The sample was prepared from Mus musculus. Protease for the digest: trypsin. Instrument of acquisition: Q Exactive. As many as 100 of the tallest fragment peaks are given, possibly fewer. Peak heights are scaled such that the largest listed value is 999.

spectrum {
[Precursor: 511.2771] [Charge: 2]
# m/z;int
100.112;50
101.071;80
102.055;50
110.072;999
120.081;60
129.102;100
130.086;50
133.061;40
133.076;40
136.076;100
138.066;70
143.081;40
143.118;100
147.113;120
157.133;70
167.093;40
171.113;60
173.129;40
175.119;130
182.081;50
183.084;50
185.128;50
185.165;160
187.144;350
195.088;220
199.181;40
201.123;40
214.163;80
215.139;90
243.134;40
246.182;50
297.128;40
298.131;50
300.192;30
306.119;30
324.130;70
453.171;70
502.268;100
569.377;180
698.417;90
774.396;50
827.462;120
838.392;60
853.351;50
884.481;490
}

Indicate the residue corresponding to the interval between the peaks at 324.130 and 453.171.
The gap comes to 129.041. The residue that fits is glutamate (E), residue mass 129.043.

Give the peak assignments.
imm. E	102.055
imm. H	110.072
internal LA-CO	157.133
a2	167.093
y1	175.119
internal LA	185.128
b2	195.088
b3-H2O	306.119
b3	324.130
b4	453.171
p-H2O(2+)	502.268
y5	569.377
y6	698.417
y7	827.462
y8	884.481

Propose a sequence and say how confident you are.
HGEEPLALR
P(correct): 0.99

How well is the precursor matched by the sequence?
Against the calculated m/z of 511.2749, the error is +4.3 ppm.

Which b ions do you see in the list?
b2, b3 and b4.